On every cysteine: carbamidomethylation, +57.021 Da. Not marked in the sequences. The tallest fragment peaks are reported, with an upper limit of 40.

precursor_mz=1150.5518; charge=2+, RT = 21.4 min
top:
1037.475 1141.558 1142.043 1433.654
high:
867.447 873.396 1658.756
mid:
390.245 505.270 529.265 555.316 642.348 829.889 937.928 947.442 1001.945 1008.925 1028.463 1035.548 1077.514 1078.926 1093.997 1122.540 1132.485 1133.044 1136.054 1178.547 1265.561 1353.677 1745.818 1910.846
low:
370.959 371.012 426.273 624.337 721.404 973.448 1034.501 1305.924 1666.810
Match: LIAGAESPQPASGSSPSEEDRSK
Certainty: almost certain
Calculated monoisotopic mass: 2299.0928 Da
Explained intensity: 87%
Measured neutral mass: 2299.089 Da
Order not shown by the fragments: P8-Q9, P10-A11, G13-S15, P16-E18, R21-S22
Assignments:
  390.245 y3
  426.273 b5
  505.270 y4
  555.316 b6
  624.337 b7-H2O
  642.348 b7
  829.889 y16++
  867.447 b9
  873.396 y17++
  937.928 y18++
  947.442 y8
  973.448 y19++
  1001.945 y20++
  1028.463 y21-H2O++
  1035.548 b11
  1037.475 y21++
  1077.514 b22++
  1093.997 y22++
  1141.558 precursor-H2O++
  1142.043 precursor-NH3++
  1178.547 y11
  1265.561 y12
  1353.677 b15
  1433.654 y14
  1658.756 y16
  1666.810 b18
  1745.818 y17
  1910.846 b20

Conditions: Conditions of this sample: run type: standard. Spectra were acquired by HCD fragmentation. The peptides are synthetic standards.